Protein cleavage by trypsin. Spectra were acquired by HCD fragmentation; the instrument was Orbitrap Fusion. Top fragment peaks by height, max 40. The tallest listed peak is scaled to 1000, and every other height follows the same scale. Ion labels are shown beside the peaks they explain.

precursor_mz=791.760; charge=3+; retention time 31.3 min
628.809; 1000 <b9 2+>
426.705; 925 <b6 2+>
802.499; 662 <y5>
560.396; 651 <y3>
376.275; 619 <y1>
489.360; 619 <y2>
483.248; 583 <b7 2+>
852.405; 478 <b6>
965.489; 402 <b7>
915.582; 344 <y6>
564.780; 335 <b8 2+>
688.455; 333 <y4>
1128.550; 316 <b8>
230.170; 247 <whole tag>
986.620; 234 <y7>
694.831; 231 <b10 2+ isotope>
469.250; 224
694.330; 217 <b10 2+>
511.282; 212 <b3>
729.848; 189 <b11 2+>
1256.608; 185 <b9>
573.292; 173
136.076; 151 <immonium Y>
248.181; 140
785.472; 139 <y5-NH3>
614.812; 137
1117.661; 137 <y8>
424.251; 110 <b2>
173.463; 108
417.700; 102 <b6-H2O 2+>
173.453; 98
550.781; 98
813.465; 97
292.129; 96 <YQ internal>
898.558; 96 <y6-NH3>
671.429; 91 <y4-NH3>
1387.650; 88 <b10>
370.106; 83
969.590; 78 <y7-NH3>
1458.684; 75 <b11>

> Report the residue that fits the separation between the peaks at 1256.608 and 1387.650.
Gap: 131.042 | Match: methionine (M) | Residue mass: 131.040

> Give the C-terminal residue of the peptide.
Lysine [K].

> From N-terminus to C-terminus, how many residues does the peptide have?
17 residues long.

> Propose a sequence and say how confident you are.
[+229.1629]-GHSPEDIYQMALNQALK[+229.1629], 99%

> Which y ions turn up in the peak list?
y1, y2, y3, y4, y5, y6, y7 and y8.

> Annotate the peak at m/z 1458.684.
The ion observed at m/z 1458.684 is b11. It represents the first 11 residues (GHSPEDIYQMA), charge 1+.

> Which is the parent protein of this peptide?
L-amino-acid oxidase (IL4I1, Q96RQ9), residues 176 to 192.

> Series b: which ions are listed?
b2, b3, b6, b7, b8, b9, b10 and b11.